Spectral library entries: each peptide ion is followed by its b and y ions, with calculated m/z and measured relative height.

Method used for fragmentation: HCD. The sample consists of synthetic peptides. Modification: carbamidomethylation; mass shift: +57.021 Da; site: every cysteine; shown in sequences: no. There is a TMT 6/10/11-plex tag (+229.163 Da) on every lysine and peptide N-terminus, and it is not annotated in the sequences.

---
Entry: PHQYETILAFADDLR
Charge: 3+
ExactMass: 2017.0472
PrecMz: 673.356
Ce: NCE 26
mz: [175.119,288.203,296.674,368.685,378.206,403.230,442.727,460.745,464.282,493.251,517.287,518.257,549.793,589.294,592.340,606.335,641.853,715.388,736.362,755.404,807.400,865.933,884.446,920.484,922.475,985.494,1033.568,1098.578,1134.615,1211.662,1263.658,1282.699]
intensity: [3,19,9,3,10,5,31,5,6,100,1,10,48,27,9,47,30,3,57,2,65,1,5,42,4,7,6,7,6,1,1,2]
assignment: ["y1","y2","b3^2+","y6^2+","b4^2+","y3","b5^2+","y8^2+","b2","b6^2+","y9^2+","y4","b7^2+","y5","b3","b8^2+","b9^2+","b10^2+","y6","b4","y7","b13^2+","b5","y8","b14^2+","b6","y9","b7","y10","b8","y11","b9"]

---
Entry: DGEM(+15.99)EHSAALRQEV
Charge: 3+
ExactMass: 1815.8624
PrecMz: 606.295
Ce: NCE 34
mz: [118.086,345.197,375.187,402.219,472.703,505.773,516.219,531.261,551.737,570.294,587.256,643.812,678.297,715.410,721.848,736.844,786.447,807.339,873.479,1010.538,1139.580]
intensity: [5,47,2,4,33,21,18,32,10,4,15,5,13,29,2,10,55,29,100,12,2]
assignment: ["y1","b1","y3","b2","b6^2+","y9^2+","b7^2+","b3","b8^2+","y10^2+","b9^2+","y11^2+","b4","y6","b11^2+","y13^2+","y7","b5","y8","y9","y10"]

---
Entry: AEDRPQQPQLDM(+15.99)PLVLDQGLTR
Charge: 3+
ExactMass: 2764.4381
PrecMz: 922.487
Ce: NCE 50
mz: [175.119,276.167,301.207,351.193,389.251,399.719,430.250,446.272,463.748,527.778,545.277,556.327,574.331,576.304,640.333,687.358,689.358,696.875,701.378,754.389,798.431,802.442,901.510,926.489,1014.594,1054.548,1111.647,1168.605,1279.659,1507.770]
intensity: [73,18,42,5,7,3,43,16,11,24,92,20,100,13,32,2,10,7,8,63,7,9,11,13,5,8,15,2,8,6]
assignment: ["y1","y2","b1","b4^2+","y3","b5^2+","b2","y4","b6^2+","b7^2+","b3","y10^2+","y5","b8^2+","b9^2+","y12^2+","y6","b10^2+","b4","b11^2+","b5","y7","y8","b6","y9","b7","y10","y20^2+","b9","b11"]

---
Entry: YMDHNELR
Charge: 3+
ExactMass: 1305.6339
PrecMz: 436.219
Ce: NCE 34
mz: [175.119,288.203,334.677,388.684,392.191,393.234,417.246,445.705,457.711,510.226,524.274,531.289,639.301,668.347,776.360,783.374,914.415]
intensity: [25,45,30,32,2,23,27,22,4,13,15,74,100,7,3,4,2]
assignment: ["y1","y2","y5^2+","b4^2+","y6^2+","b1","y3","b5^2+","y7^2+","b6^2+","b2","y4","b3","y5","b4","y6","y7"]

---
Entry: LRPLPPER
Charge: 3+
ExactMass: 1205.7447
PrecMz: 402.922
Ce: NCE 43
mz: [175.119,249.637,250.181,298.708,304.162,343.254,355.250,401.214,403.776,432.756,452.303,498.267,499.355,516.824,596.408,611.351,708.404]
intensity: [100,8,22,14,5,35,77,45,21,1,5,68,3,3,2,4,20]
assignment: ["y1","y4^2+","b2^2+","b3^2+","y2","b1","b4^2+","y3","b5^2+","y7^2+","b6^2+","y4","b2","b7^2+","b3","y5","y6"]

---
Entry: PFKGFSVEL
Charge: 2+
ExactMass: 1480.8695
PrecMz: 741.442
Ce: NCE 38
mz: [132.102,261.145,327.223,444.789,474.291,518.323,561.839,611.373,675.895,831.549,888.571,1008.593,1035.639,1122.671,1155.661,1221.740]
intensity: [2,2,1,16,11,37,100,44,71,3,2,7,4,5,3,1]
assignment: ["y1","y2","b1","b4^2+","b2","b5^2+","b6^2+","b7^2+","b8^2+","b3","b4","y7","b5","b6","y8","b7"]

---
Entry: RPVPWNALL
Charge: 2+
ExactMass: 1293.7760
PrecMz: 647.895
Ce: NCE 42
mz: [132.102,245.186,340.226,386.271,433.266,483.324,490.287,525.806,582.393,679.445,865.525,979.568,1050.605]
intensity: [3,6,13,10,20,2,100,20,5,1,4,9,3]
assignment: ["y1","y2","b4^2+","b1","b5^2+","b2","b6^2+","b7^2+","b3","b4","b5","b6","b7"]